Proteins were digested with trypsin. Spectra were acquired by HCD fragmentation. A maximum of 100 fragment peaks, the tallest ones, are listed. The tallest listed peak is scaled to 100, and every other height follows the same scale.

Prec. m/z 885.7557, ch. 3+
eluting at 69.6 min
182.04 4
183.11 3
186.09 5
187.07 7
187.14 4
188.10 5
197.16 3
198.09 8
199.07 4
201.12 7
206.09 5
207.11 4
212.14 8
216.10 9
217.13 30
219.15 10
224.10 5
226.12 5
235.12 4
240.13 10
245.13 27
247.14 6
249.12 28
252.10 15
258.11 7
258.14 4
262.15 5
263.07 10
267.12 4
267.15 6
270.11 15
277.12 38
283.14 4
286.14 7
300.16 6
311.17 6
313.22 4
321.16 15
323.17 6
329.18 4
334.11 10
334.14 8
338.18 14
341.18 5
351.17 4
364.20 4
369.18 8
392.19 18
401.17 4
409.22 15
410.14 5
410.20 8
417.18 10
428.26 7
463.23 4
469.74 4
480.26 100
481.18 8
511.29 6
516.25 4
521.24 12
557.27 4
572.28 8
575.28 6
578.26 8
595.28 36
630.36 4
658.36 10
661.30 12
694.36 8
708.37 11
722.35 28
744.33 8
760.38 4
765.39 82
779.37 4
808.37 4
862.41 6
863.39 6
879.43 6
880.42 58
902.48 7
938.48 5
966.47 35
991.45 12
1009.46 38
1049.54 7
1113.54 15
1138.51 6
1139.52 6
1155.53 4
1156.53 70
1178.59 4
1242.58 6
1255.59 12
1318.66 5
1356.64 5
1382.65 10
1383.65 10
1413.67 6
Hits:
- KIADM(ox)FPFFEGTVFEN(deam)GIDAAYR - 99%
Mods: oxidation on M5 and deamidation on N16 | Mass error: +3.4 ppm | Explained intensity: 79% | Measured neutral mass: 2654.245 Da | Order taken from the database: K1-A3, D4-M5, Y22-R23
Peak labels: y2 (338.18), y3 (409.22), y4 (480.26), y5 (595.28), y6 (708.37), y7 (765.39), y8 (880.42), y9 (1009.46), y10 (1156.53), y11 (1255.59), y12 (1356.64), y13 (1413.67), b3 (313.22), b5 (575.28), b6 (722.35), b7^2 (410.20), b8 (966.47), b9 (1113.54), b9^2 (557.27), b10 (1242.58), y2-NH3 (321.16), y3-NH3 (392.19), y4-NH3 (463.23), y5-NH3 (578.26), y8-H2O (862.41), y8-NH3 (863.39), y9-H2O (991.45), y10-H2O (1138.51), b5-CH4SO (511.29), b6-CH4SO (658.36), b8-CH4SO (902.48), b9-CH4SO (1049.54), b10-CH4SO (1178.59), b12-H2O (1382.65), a6 (694.36), a8 (938.48), internal TV-H2O (183.11), internal AD (187.07), internal TV (201.12), internal FP-CO (217.13), internal VF-CO (219.15), internal GTV-H2O (240.13), internal FP (245.13), internal VF (247.14), internal FE-CO (249.12), internal DAA (258.11), internal GTV (258.14), internal DM(ox) (263.07), internal FE (277.12), internal N(deam)GI (286.14), internal IAD (300.16), internal ADM(ox) (334.11), internal FEG (334.14), internal N(deam)GID (401.17), internal ADM(ox)F (481.18), internal PFFE (521.24), y10-H2O 13C (1139.52), b12-H2O 13C (1383.65)